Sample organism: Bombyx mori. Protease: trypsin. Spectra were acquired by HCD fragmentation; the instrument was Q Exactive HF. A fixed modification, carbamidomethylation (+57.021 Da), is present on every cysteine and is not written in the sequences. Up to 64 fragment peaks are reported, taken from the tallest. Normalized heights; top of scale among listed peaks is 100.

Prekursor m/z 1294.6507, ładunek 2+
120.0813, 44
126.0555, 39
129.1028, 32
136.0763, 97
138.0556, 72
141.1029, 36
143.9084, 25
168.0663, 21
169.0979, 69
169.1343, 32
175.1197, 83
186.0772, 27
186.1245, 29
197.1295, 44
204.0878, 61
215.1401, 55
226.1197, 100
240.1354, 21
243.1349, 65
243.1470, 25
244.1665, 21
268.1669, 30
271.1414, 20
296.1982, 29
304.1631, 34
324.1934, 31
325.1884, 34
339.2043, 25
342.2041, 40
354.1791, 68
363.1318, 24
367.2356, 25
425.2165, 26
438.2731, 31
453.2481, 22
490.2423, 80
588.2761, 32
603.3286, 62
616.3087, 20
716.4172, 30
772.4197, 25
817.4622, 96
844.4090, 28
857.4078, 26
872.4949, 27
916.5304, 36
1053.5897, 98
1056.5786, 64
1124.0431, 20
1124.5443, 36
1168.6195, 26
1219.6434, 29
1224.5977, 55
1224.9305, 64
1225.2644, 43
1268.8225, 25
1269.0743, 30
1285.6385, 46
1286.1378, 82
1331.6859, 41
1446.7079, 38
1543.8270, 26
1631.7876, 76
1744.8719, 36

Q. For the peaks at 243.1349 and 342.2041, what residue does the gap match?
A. The interval measures 99.0692 and matches valine (V), residue mass 99.0684.

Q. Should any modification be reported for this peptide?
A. The answer is no.

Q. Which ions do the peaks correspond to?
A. imm Y 136.0763; y1 175.1197; a2 215.1401; b2 243.1349; y2 304.1631; b3-H2O 324.1934; b3 342.2041; y3 490.2423; y4 603.3286; y5 716.4172; y6 817.4622; b8 844.4090; y7 916.5304; y8 1053.5897; y19²⁺ 1124.0431; y19²⁺ iso1 1124.5443; y9 1168.6195; p-H2O²⁺ 1285.6385; p-NH3²⁺ 1286.1378; y10 1331.6859; y11 1446.7079; y13 1631.7876; y14 1744.8719

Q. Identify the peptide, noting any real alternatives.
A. ELVASSQELGQDYDHVTLLWER (prob. 99%)

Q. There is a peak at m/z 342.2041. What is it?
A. The peak at m/z 342.2041 is b3: the first 3 residues (ELV), charge 1+.

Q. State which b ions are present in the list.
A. b2, b3 and b8.

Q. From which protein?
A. Spectrin beta chain (A0A8R2R021), residues 1718 to 1739; it is shared, with other genes numbering 10.